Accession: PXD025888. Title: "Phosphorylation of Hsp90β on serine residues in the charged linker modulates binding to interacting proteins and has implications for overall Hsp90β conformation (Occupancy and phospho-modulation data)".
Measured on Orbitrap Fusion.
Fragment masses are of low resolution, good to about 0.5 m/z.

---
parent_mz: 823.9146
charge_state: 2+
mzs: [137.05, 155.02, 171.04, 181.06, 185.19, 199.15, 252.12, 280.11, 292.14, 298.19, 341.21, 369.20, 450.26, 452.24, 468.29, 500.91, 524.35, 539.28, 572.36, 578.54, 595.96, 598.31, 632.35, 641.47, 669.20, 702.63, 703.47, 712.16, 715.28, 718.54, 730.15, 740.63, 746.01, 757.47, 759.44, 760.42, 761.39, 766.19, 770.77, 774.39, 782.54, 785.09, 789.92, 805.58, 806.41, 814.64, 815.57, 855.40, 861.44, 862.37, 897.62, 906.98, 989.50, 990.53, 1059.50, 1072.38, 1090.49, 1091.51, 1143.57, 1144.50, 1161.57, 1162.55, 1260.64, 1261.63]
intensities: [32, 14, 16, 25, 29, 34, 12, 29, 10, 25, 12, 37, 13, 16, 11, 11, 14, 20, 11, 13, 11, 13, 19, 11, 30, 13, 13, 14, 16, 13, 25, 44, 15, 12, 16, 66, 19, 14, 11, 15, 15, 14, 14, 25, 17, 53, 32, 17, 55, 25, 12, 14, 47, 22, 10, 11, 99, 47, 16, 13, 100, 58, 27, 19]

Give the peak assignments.
171.04 (b2-H2O); 185.19 (y1); 369.20 (b4-H2O); 468.29 (b5-H2O); 539.28 (b6-H2O); 632.35 (y6); 703.47 (y7); 730.15 (y15(2+)); 760.42 (y8); 761.39 (y8 13C); 814.64 (p-H2O(2+)); 861.44 (y9); 862.37 (y9 13C); 989.50 (y10); 990.53 (y10 13C); 1090.49 (y11); 1091.51 (y11 13C); 1143.57 (y12-H2O); 1144.50 (y12-H2O 13C); 1161.57 (y12); 1162.55 (y12 13C); 1260.64 (y13); 1261.63 (y13 13C)

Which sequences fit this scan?
TSPTVATQTGASATSTR[+10.0083]
Probability correct: 0.99

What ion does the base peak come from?
m/z 1161.57 is due to y12, that is, the last 12 residues (ATQTGASATSTR), charge 1+.

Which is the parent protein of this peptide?
Protein FAM117B (FAM117B, Q6P1L5), residues 105 to 121.

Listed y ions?
y1, y6, y7, y8, y9, y10, y11, y12, y13 and y15.